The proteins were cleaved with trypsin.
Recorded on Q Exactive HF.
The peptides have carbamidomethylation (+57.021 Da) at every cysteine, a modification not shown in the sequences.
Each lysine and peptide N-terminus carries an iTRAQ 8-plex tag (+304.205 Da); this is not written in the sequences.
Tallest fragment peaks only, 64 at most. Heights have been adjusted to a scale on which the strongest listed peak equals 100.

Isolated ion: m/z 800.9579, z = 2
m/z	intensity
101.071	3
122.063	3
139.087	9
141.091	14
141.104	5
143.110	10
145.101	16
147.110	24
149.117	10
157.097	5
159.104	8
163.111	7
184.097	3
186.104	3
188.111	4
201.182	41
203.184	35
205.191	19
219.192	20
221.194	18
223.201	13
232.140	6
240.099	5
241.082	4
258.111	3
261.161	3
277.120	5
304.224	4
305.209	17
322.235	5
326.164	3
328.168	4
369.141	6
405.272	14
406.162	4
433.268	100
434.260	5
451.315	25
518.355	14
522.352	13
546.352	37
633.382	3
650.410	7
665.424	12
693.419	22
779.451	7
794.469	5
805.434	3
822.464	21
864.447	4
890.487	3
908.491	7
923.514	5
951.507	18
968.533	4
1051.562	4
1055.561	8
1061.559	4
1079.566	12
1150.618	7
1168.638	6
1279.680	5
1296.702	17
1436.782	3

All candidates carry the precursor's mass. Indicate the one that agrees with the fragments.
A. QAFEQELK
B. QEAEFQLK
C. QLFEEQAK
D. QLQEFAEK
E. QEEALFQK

C, i.e. QLFEEQAK. In terms of matched b and y ions, the counts are 5 for A, 4 for B, 13 for C, 6 for D and 4 for E.

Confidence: 0.99
Annotation: 451.315 y(1) | 522.352 y(2) | 650.410 y(3) | 779.451 y(4) | 908.491 y(5) | 1055.561 y(6) | 1168.638 y(7) | 433.268 b(1) | 546.352 b(2) | 693.419 b(3) | 822.464 b(4) | 951.507 b(5) | 1079.566 b(6) | 633.382 y(3)-NH3 | 890.487 y(5)-H2O | 805.434 b(4)-NH3 | 1061.559 b(6)-H2O | 405.272 a(1) | 518.355 a(2) | 665.424 a(3) | 794.469 a(4) | 923.514 a(5) | 1051.562 a(6) | 101.071 Q immonium | 305.209 cleaved tag